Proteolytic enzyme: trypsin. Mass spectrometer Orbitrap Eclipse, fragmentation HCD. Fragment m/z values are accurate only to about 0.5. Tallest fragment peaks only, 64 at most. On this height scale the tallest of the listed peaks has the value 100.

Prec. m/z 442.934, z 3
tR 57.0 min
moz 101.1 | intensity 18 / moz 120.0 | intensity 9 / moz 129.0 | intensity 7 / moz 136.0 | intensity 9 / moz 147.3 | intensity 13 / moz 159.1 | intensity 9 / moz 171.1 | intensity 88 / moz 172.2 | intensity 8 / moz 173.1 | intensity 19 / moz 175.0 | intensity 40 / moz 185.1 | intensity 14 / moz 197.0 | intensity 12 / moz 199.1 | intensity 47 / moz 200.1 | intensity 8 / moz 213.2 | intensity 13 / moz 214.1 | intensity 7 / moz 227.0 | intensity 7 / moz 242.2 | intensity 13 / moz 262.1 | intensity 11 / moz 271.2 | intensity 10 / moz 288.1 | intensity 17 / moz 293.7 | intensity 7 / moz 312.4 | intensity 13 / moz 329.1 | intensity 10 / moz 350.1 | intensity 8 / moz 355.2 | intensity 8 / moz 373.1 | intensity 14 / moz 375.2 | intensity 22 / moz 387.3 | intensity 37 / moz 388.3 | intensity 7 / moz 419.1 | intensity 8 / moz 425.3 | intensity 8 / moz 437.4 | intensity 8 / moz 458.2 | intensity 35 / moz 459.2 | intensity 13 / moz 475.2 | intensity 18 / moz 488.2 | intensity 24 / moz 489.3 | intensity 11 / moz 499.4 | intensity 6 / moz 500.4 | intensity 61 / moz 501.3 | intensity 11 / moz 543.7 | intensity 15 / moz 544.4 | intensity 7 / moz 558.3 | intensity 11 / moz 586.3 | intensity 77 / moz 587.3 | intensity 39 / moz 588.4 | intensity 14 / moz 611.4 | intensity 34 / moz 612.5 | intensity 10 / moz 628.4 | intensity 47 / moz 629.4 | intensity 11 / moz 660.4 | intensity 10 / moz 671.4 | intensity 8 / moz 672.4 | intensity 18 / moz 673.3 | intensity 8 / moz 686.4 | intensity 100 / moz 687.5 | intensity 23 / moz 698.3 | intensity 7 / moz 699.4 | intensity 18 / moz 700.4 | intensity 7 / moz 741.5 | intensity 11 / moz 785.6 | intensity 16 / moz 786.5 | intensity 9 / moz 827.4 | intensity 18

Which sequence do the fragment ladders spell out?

The precursor ion at m/z 442.934 carries charge 3+, so its neutral mass is 1325.780 Da.

y series, reading in from the C-terminus, initial value water plus a proton (19.018):
y1 175.0: +156.0 = R
y2 288.1: +113.1 = L/I
y3 387.3: +99.2 = V
y4 500.4: +113.1 = L/I
y5 628.4: +128.0 = K/Q
y6 741.5: +113.1 = L/I
Mass difference, last y ion to MH+: 585.3 = a gap that this step does not resolve

b ions, from the N-terminus, starting at a proton (1.007):
b? 329.1: +328.1 = a gap that this step does not resolve
b? 458.2: +129.1 = E
b? 586.3: +128.1 = K/Q
b? 699.4: +113.1 = L/I
b? 827.4: +128.0 = K/Q

These steps get as far as {328.1}E(K/Q)L(K/Q)LVLR, leaving the gaps open. Leu and Ile weigh the same, so both are written L.

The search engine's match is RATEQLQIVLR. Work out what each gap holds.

The gap of 328.1 is RAT, calculated 328.186.
Whole peptide: calculated 1325.778 Da, measured 1325.780.

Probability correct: 0.99
Peaks accounted for:
175.0  y1+
288.1  y2+
387.3  y3+
500.4  y4+
628.4  y5+
741.5  y6+
329.1  b3+
458.2  b4+
586.3  b5+
293.7  b5++
699.4  b6+
350.1  b6++
827.4  b7+
271.2  y2-NH3+
129.0  a1+
388.3  y3+ isotope
459.2  b4+ isotope
501.3  y4+ isotope
587.3  b5+ isotope
629.4  y5+ isotope
700.4  b6+ isotope